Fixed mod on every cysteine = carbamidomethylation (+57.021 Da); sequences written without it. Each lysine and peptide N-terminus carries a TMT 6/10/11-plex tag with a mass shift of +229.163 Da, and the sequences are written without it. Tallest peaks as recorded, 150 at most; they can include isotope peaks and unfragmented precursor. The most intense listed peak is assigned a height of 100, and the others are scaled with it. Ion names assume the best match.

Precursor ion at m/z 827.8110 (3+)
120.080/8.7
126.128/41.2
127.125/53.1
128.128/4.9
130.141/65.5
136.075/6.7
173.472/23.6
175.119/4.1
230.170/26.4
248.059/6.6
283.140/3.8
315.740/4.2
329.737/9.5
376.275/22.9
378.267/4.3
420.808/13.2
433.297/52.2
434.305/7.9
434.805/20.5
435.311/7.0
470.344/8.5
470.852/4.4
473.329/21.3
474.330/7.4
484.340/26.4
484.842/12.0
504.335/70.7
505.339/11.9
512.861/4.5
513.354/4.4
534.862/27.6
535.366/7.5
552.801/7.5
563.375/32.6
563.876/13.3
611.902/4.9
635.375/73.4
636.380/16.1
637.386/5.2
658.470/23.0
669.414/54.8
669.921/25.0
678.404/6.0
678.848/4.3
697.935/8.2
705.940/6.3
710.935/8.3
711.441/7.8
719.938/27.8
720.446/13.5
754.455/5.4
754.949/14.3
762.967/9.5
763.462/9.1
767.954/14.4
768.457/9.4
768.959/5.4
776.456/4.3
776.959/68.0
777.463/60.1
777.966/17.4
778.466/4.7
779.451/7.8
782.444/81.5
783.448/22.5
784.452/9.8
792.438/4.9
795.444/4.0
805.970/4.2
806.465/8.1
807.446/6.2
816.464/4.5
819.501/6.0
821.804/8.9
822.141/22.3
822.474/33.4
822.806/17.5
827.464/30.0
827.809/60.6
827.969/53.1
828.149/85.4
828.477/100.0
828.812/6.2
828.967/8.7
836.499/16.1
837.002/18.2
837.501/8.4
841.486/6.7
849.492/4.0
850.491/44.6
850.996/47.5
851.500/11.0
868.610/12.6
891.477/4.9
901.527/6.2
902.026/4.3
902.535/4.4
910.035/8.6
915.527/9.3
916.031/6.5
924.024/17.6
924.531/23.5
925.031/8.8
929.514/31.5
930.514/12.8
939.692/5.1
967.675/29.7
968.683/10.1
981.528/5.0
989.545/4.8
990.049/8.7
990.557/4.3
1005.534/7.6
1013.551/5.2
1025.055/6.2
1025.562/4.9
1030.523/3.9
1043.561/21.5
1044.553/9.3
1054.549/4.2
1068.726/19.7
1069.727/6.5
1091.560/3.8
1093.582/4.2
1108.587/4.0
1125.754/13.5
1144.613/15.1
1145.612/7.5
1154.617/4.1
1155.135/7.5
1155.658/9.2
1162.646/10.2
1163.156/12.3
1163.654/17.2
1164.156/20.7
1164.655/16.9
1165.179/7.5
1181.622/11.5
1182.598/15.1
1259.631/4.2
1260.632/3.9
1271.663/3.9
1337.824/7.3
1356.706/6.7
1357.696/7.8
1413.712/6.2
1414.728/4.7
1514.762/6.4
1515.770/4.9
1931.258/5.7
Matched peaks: imm. F = 120.080 | reporter ion = 126.128 | reporter ion = 127.125 | reporter ion = 128.128 | reporter ion = 130.141 | intact tag = 230.170 | b(2)(2+) = 329.737 | y(1) = 376.275 | b(3)(2+) = 378.267 | y(2) = 433.297 | b(4)(2+) = 434.805 | b(5)(2+) = 484.340 | b(5)(2+) iso1 = 484.842 | y(3) = 504.335 | y(3) iso1 = 505.339 | b(6)(2+) = 534.862 | b(6)(2+) iso1 = 535.366 | b(7)(2+) = 563.375 | b(7)(2+) iso1 = 563.876 | b(8)(2+) = 611.902 | y(4) = 635.375 | y(4) iso1 = 636.380 | y(4) iso2 = 637.386 | b(2) = 658.470 | b(9)(2+) = 669.414 | b(9)(2+) iso1 = 669.921 | y(10)(2+) = 678.848 | b(10)-H2O(2+) = 710.935 | b(10)-H2O(2+) iso1 = 711.441 | b(10)(2+) = 719.938 | b(10)(2+) iso1 = 720.446 | b(11)-H2O(2+) = 767.954 | b(11)-H2O(2+) iso1 = 768.457 | b(11)-H2O(2+) iso2 = 768.959 | b(11)(2+) = 776.959 | b(11)(2+) iso1 = 777.463 | b(11)(2+) iso2 = 777.966 | b(11)(2+) iso3 = 778.466 | y(5) = 782.444 | y(5) iso1 = 783.448 | y(5) iso2 = 784.452 | precursor-H2O(3+) = 821.804 | precursor-NH3(3+) = 822.141 | precursor-NH3(3+) iso1 = 822.474 | precursor-NH3(3+) iso2 = 822.806 | precursor(3+) = 827.809 | precursor(3+) iso1 = 828.149 | precursor(3+) iso2 = 828.477 | precursor(3+) iso3 = 828.812 | b(12)-H2O(2+) = 841.486 | b(12)(2+) = 850.491 | b(12)(2+) iso1 = 850.996 | b(12)(2+) iso2 = 851.500 | b(4) = 868.610 | b(13)-NH3(2+) = 915.527 | b(13)-NH3(2+) iso1 = 916.031 | b(13)(2+) = 924.024 | b(13)(2+) iso1 = 924.531 | b(13)(2+) iso2 = 925.031 | y(6) = 929.514 | y(6) iso1 = 930.514 | b(5) = 967.675 | b(5) iso1 = 968.683 | b(14)(2+) = 989.545 | b(14)(2+) iso1 = 990.049 | b(14)(2+) iso2 = 990.557 | y(7) = 1043.561 | b(6) = 1068.726 | b(6) iso1 = 1069.727 | b(7) = 1125.754 | y(8) = 1144.613 | y(8) iso1 = 1145.612 | y(9) = 1259.631 | y(9) iso1 = 1260.632 | b(9) = 1337.824 | y(10) = 1356.706 | y(11) = 1413.712 | y(12) = 1514.762 | y(12) iso1 = 1515.770
Best candidate: AKPIVTGPDTNFFMAGK
How sure: 0.99
Mass error: +1.7 ppm
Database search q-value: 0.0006
Neutral mass: 2480.411 Da

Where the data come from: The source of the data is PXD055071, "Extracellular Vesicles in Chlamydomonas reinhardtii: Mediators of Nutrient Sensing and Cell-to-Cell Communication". The sample under study is from Chlamydomonas reinhardtii. Conditions of this sample: material: extracellular vesicles from culture medium. The digesting enzyme was trypsin. The measurements used Orbitrap Fusion as the mass spectrometer and HCD for fragmentation.